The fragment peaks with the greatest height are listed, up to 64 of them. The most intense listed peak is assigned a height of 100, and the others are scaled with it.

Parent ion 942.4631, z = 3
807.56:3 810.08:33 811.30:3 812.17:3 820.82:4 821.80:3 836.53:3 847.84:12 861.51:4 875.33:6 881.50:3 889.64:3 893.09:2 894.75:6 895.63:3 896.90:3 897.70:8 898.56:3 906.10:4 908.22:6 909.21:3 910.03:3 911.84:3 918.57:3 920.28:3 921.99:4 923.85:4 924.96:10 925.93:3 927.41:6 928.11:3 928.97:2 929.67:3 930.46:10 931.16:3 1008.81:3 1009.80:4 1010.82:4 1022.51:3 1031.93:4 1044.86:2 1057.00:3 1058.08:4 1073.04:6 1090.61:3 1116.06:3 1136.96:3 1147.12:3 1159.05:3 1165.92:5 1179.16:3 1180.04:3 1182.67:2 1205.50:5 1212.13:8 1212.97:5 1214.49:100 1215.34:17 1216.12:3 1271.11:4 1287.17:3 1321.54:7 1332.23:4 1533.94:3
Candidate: ALTLPGESELM[+15.9949]DLMEVADPDAVHTVR
Confidence: 45%
Lower-ranked matches: ALTLPGESELMDLM[+15.9949]EVADPDAVHTVR 45%
Precursor neutral mass: 2824.367 Da
Annotation, assuming the first: {"810.08": "y22+++", "847.84": "y23+++", "1214.49": "y22++"}

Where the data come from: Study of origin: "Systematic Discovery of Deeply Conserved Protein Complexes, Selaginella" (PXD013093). Source species: Selaginella moellendorffii. Recorded for this sample: run type: fraction series; material: green tissue; extract: native protein extract, size exclusion chromatography; fraction: SEC fraction 23. Peptides were generated by digestion with trypsin. The peptides were measured on Orbitrap Fusion Lumos. MS2 resolution: low (0.5 m/z tolerance).